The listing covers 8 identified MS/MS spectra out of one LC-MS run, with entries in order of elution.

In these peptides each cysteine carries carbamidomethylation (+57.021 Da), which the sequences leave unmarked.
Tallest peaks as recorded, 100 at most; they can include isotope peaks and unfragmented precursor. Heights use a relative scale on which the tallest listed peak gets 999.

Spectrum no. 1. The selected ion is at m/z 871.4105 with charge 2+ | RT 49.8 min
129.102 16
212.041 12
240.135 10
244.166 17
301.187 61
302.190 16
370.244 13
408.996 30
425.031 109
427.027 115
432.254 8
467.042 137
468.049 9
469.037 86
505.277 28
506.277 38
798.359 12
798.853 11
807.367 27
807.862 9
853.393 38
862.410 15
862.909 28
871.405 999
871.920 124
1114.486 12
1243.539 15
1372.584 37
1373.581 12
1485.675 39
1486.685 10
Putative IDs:
* KQIEETTSDYDREK (0.90)
Matched peaks: y1-H2O = 129.10, b2-NH3 = 240.14, b3 = 370.24, y3 = 432.25, b13++ = 798.36, b13++ isotope = 798.85, y13++ = 807.37, y13++ isotope = 807.86, precursor-H2O++ = 862.41, precursor-NH3++ = 862.91, y9 = 1114.49, y10 = 1243.54, y11 = 1372.58, y11 isotope = 1373.58, y12 = 1485.68, y12 isotope = 1486.69

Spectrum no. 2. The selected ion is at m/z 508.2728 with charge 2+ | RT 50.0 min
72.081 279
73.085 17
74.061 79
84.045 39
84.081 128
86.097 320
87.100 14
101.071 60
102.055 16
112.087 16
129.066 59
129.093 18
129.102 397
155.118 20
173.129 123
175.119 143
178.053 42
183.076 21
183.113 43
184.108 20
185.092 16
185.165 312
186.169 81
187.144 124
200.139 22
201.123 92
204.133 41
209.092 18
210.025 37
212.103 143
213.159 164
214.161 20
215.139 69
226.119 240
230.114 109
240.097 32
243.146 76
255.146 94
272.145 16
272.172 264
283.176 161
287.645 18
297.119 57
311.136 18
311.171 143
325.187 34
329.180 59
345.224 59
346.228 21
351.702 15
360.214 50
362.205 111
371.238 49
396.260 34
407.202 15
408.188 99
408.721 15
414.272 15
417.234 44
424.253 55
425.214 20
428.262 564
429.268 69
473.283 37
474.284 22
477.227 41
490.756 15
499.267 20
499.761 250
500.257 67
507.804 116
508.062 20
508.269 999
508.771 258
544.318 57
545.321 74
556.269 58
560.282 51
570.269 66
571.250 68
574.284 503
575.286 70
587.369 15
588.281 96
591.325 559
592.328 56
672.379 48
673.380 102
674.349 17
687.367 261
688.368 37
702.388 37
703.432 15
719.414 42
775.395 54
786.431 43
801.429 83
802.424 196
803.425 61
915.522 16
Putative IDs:
* [-17.0265]-QANKYGVPR (0.90)
Matched peaks: immonium V = 72.08, immonium V isotope = 73.09, a1 = 84.05, immonium K-NH3 = 84.08, immonium Q = 101.07, immonium R-NH3 = 112.09, y1 = 175.12, b2 = 183.08, y2-NH3 = 255.15, y2 = 272.17, b3 = 297.12, y6-NH3++ = 351.70, y6++ = 360.21, y3 = 371.24, b4-H2O = 407.20, b4-NH3 = 408.19, y7-NH3++ = 408.72, y7++ = 417.23, b4 = 425.21, y4 = 428.26, y4 isotope = 429.27, precursor-H2O++ = 499.27, precursor-NH3++ = 499.76, precursor++ = 508.27, precursor++ isotope = 508.77, a5 = 560.28, b5-H2O = 570.27, b5-NH3 = 571.25, b5 = 588.28, y5 = 591.33, y5 isotope = 592.33, y6-NH3 = 702.39, y6 = 719.41

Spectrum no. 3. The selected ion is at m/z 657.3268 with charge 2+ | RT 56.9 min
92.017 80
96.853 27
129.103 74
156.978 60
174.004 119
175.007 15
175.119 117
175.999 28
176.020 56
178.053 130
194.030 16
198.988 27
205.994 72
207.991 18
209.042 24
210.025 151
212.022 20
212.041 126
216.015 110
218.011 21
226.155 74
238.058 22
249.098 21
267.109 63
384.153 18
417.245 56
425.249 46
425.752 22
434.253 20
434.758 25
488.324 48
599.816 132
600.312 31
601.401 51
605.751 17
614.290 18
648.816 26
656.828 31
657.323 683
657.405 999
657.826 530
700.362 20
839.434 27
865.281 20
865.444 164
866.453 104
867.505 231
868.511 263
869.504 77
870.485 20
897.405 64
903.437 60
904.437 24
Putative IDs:
* DREVNPADIER (0.90)
Matched peaks: y1 = 175.12, b3-NH3 = 384.15, y3 = 417.25, y10++ = 599.82, y10++ isotope = 600.31, b5 = 614.29, precursor-NH3++ = 648.82, precursor++ = 657.32, precursor++ isotope = 657.83, y6 = 700.36, b8 = 897.41

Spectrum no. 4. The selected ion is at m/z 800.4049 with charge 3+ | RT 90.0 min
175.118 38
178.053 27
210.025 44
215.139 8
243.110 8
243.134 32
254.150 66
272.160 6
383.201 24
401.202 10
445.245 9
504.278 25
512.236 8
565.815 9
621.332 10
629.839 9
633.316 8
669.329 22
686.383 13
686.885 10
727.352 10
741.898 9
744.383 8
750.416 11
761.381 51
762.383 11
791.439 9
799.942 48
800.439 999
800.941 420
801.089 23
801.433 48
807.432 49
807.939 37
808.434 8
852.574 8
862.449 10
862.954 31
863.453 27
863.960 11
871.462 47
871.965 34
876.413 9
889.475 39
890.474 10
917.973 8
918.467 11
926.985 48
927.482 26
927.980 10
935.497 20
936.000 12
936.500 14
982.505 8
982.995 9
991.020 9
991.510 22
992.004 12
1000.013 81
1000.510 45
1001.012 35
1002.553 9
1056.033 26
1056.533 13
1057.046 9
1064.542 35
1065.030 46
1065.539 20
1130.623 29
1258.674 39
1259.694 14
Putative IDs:
* GTLEEQQNQIQQLKQESLER (0.90)
Matched peaks: y1 = 175.12, int(TL) = 215.14, int(QN) = 243.11, int(LE) = 243.13, b3-H2O = 254.15, b3 = 272.16, b4 = 401.20, y7++ = 445.25, y4 = 504.28, b5-H2O = 512.24, y9++ = 565.82, y10-NH3++ = 621.33, y10++ = 629.84, y5 = 633.32, y11++ = 686.38, y11++ isotope = 686.89, y12-NH3++ = 741.90, y12++ = 750.42, y6 = 761.38, y6 isotope = 762.38, y13++ = 807.43, y13++ isotope = 807.94, y13++ 2nd isotope = 808.43, y14-H2O++ = 862.45, y14-NH3++ = 862.95, y14-NH3++ isotope = 863.45, y14-NH3++ 2nd isotope = 863.96, y14++ = 871.46, y14++ isotope = 871.97, y7 = 889.48, y7 isotope = 890.47, y15-NH3++ = 926.99, y15-NH3++ isotope = 927.48, y15-NH3++ 2nd isotope = 927.98, y15++ = 935.50, y15++ isotope = 936.00, y15++ 2nd isotope = 936.50, y16-H2O++ = 991.02, y16-NH3++ = 991.51, y16-NH3++ isotope = 992.00, y16++ = 1000.01, y16++ isotope = 1000.51, y16++ 2nd isotope = 1001.01, y8 = 1002.55, y17-NH3++ = 1056.03, y17-NH3++ isotope = 1056.53, y17++ = 1064.54, y9 = 1130.62, y10 = 1258.67

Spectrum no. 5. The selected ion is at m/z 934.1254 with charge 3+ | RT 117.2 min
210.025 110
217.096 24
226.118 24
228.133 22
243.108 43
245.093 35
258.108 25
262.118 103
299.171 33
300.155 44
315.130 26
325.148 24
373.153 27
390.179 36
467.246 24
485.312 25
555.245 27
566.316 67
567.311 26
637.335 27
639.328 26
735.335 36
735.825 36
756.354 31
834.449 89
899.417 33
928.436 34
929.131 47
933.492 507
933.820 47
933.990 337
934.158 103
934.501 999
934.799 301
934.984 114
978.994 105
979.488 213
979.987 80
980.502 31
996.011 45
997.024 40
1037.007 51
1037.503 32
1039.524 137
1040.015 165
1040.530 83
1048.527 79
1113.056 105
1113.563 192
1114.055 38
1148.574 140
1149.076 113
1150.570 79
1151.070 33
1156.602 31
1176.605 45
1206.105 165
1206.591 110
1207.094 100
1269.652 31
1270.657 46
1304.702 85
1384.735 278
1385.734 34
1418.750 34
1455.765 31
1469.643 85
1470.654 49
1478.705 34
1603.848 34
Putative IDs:
* FNQDAFSMQQADLKKDPQAAPFFR (0.99)
Matched peaks: b2-NH3 = 245.09, b2 = 262.12, int(ADL) = 300.16, int(QDA) = 315.13, b3-NH3 = 373.15, b3 = 390.18, y8++ = 467.25, y4 = 566.32, y5 = 637.34, precursor-NH3+++ = 928.44, y17++ = 996.01, y18++ = 1039.52, y9 = 1048.53, y19++ = 1113.06, y19++ isotope = 1113.56, y19++ 2nd isotope = 1114.06, y20++ = 1148.57, y20++ isotope = 1149.08, y10 = 1176.61, y21++ = 1206.11, y11 = 1304.70, y14 = 1603.85

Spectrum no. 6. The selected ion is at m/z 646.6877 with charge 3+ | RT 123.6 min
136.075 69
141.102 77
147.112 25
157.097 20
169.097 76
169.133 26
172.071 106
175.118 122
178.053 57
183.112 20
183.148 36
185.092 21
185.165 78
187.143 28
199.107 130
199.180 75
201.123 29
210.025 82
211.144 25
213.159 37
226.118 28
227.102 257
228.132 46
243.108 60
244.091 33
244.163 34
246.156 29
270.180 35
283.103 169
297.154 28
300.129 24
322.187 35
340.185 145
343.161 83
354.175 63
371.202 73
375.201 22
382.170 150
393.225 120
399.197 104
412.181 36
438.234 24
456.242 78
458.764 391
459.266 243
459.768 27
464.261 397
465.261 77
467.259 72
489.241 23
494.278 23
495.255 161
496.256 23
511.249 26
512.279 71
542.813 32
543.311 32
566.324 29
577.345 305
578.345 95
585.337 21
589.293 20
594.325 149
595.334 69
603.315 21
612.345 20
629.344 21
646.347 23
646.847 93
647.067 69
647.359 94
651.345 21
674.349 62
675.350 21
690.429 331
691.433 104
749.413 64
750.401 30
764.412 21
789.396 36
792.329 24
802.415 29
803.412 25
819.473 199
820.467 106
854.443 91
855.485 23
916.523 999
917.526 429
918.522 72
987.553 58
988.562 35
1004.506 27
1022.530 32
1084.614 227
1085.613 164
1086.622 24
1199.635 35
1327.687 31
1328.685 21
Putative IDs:
* GNAGVLVGADPAPELLAAFR (0.99)
Matched peaks: int(PA-CO) = 141.10, int(GV) = 157.10, int(PA) = 169.10, b2 = 172.07, y1 = 175.12, int(VL-CO) = 185.17, int(PE-CO) = 199.11, int(VL) = 213.16, int(PE) = 227.10, int(AGV) = 228.13, b3 = 243.11, int(GAD) = 244.09, int(GVL) = 270.18, b4-NH3 = 283.10, b4 = 300.13, y2 = 322.19, int(PEL) = 340.19, int(VGAD) = 343.16, a5 = 371.20, b5-NH3 = 382.17, y3 = 393.23, b5 = 399.20, y8++ = 458.76, y8++ isotope = 459.27, y8++ 2nd isotope = 459.77, y4 = 464.26, y4 isotope = 465.26, y9++ = 494.28, b6-NH3 = 495.26, b6-NH3 isotope = 496.26, b6 = 512.28, y10++ = 542.81, y10++ isotope = 543.31, y5 = 577.35, y5 isotope = 578.35, b7-NH3 = 594.33, b7-NH3 isotope = 595.33, b8-NH3 = 651.35, y6 = 690.43, y6 isotope = 691.43, y7 = 819.47, b10 = 854.44, y8 = 916.52, y8 isotope = 917.53, y8 2nd isotope = 918.52, y9 = 987.55, y9 isotope = 988.56, b12-H2O = 1004.51, b12 = 1022.53, y10 = 1084.61, y10 isotope = 1085.61, y10 2nd isotope = 1086.62, y11 = 1199.64, y13 = 1327.69, y13 isotope = 1328.69

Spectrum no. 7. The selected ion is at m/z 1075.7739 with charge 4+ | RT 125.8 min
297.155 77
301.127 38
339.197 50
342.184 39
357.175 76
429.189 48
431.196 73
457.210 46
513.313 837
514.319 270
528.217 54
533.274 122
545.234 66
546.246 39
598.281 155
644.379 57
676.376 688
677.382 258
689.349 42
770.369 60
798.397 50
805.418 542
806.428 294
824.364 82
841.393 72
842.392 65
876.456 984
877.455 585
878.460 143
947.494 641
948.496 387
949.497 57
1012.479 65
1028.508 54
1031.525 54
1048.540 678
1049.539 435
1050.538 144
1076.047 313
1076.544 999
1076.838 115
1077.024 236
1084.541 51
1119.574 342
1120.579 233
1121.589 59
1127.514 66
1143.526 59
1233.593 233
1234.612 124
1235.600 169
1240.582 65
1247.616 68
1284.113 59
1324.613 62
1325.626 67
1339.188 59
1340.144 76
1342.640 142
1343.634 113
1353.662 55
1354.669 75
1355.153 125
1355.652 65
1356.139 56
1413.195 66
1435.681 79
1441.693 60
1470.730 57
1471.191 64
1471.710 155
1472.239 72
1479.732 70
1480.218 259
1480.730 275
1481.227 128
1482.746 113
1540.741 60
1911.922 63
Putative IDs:
* GMLENPQASVDSLPMLDAEERGQLLEGWNATAAEYPLQR (0.90)
Matched peaks: int(PQA) = 297.16, int(WN) = 301.13, int(LPM) = 342.18, int(LEN) = 357.18, int(GWNA) = 429.19, b4 = 431.20, int(PMLD) = 457.21, y4 = 513.31, y4 isotope = 514.32, b5-NH3 = 528.22, b5 = 545.23, int(PQASVD) = 598.28, y5 = 676.38, y5 isotope = 677.38, y6 = 805.42, y6 isotope = 806.43, b8-NH3 = 824.36, b8 = 841.39, b8 isotope = 842.39, y7 = 876.46, y7 isotope = 877.46, y7 2nd isotope = 878.46, y8 = 947.49, y8 isotope = 948.50, y8 2nd isotope = 949.50, y9 = 1048.54, y9 isotope = 1049.54, y9 2nd isotope = 1050.54, y10 = 1119.57, y10 isotope = 1120.58, y10 2nd isotope = 1121.59, b13-H2O = 1324.61, b13-H2O isotope = 1325.63, b13 = 1342.64, b13 isotope = 1343.63, y26++ = 1479.73

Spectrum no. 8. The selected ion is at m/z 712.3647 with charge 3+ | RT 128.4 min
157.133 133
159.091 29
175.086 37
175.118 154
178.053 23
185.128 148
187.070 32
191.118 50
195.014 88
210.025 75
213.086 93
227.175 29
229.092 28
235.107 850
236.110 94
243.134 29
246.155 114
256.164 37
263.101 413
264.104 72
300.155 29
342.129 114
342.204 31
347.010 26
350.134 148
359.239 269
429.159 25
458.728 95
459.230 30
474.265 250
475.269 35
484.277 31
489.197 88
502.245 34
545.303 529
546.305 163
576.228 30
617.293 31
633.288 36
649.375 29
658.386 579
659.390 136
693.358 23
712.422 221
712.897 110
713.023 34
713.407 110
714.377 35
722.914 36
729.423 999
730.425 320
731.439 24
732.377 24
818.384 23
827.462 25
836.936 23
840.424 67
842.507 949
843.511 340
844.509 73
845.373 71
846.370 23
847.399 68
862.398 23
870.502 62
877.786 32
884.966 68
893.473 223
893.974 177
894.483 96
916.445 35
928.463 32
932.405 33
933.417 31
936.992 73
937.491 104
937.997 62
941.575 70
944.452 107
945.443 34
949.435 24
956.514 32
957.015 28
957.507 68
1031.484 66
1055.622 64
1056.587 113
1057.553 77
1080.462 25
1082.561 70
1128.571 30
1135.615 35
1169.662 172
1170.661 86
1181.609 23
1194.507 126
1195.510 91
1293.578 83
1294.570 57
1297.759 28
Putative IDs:
* DFSPDEFKNNVLALADIAR (0.99)
Matched peaks: int(LA-CO) = 157.13, y1 = 175.12, int(LA) = 185.13, int(AD) = 187.07, int(PD) = 213.09, int(NN) = 229.09, a2 = 235.11, a2 isotope = 236.11, y2 = 246.16, int(ALA) = 256.16, b2 = 263.10, b2 isotope = 264.10, int(LAD) = 300.16, int(PDE) = 342.13, b3 = 350.13, y3 = 359.24, int(SPDE) = 429.16, y4 = 474.27, y4 isotope = 475.27, int(PDEF) = 489.20, y5 = 545.30, y5 isotope = 546.31, int(PDEFK) = 617.29, y12++ = 649.38, y6 = 658.39, y6 isotope = 659.39, y13++ = 722.91, y7 = 729.42, y7 isotope = 730.43, y8 = 842.51, y8 isotope = 843.51, y8 2nd isotope = 844.51, y16-NH3++ = 884.97, y16++ = 893.47, y16++ isotope = 893.97, y16++ 2nd isotope = 894.48, y17++ = 936.99, y17++ isotope = 937.49, y17++ 2nd isotope = 938.00, y9 = 941.58, y10 = 1055.62, b9 = 1080.46, y11 = 1169.66, y11 isotope = 1170.66, b10 = 1194.51, b10 isotope = 1195.51, b11 = 1293.58, b11 isotope = 1294.57, y12 = 1297.76

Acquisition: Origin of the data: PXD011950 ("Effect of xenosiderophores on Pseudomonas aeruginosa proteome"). Species: Pseudomonas aeruginosa PAO1. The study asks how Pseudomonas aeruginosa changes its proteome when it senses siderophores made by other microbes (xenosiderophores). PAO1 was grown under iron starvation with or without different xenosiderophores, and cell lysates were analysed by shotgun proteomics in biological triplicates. Digest: trypsin. The data come from Q Exactive.